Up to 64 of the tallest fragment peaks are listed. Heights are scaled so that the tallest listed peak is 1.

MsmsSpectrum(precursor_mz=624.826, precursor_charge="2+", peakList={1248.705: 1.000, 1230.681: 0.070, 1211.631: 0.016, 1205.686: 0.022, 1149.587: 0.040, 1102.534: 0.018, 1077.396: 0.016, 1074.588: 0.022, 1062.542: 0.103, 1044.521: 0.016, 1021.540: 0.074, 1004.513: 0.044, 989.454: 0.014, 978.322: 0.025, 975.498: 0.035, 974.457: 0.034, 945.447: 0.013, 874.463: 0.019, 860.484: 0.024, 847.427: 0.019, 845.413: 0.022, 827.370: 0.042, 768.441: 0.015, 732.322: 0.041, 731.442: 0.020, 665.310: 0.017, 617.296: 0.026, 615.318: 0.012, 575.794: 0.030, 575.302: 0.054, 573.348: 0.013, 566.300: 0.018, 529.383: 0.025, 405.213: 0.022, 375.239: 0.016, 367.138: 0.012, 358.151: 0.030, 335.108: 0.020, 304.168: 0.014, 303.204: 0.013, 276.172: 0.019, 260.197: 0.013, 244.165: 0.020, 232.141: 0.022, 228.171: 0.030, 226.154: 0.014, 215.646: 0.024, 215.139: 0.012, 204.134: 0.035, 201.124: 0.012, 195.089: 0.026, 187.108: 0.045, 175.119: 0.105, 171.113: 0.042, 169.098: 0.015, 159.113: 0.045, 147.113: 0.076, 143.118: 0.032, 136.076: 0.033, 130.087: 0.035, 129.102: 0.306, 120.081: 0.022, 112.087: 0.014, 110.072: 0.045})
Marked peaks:
- immonium R-NH3, 112.09
- y1-H2O, 129.10
- y1-NH3, 130.09
- y1, 147.11
- a2, 159.11
- b2-H2O, 169.10
- b2, 187.11
- y2, 260.20
- y4, 529.38
- y6, 731.44
- y7, 860.48
- b9, 989.45
- y9, 1062.54
- b10, 1102.53
Peptide call: VSSDESDRLLK
Match probability: 99%
Modified residues: none
Chemical formula: C51H89N15O21
Calculated mass: 1247.6357 Da
Explained intensity: 24%
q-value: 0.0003
Measured neutral mass: 1247.637 Da

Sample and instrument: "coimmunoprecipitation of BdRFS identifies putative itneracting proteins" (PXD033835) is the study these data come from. Sample origin: Brachypodium distachyon. The sample: material: leaf; health: healthy; extract: co-immunoprecipitation eluate, in-gel trypsin digest. The peptides result from digestion with trypsin. The instrument was Q Exactive HF. The software merged each recognised isotope cluster into one peak at charge 1.